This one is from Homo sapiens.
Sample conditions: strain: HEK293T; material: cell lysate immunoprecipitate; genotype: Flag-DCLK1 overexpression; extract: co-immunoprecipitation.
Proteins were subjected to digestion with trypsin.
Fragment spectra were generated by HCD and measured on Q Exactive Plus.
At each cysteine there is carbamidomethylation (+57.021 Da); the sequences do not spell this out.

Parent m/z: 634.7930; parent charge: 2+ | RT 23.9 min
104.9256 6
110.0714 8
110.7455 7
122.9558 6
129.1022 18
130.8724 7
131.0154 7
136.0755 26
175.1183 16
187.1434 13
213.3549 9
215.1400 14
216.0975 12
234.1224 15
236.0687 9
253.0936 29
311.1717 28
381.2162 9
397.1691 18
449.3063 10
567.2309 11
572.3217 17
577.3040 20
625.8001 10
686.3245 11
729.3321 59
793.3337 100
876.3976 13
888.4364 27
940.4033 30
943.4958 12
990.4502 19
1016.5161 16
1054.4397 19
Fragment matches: 175.1183: y1 | 187.1434: a2 | 215.1400: b2 | 311.1717: b3-H2O | 397.1691: y6++ | 567.2309: y4 | 729.3321: y6-CH4SO | 793.3337: y6 | 876.3976: y7-CH4SO | 940.4033: y7 | 990.4502: y8-CH4SO | 1054.4397: y8
Putative peptide: LTNFPEM(ox)MNR
ID confidence: possible
Next best: LTNFPEMM(ox)NR - possible
Precursor neutral mass: 1267.571 Da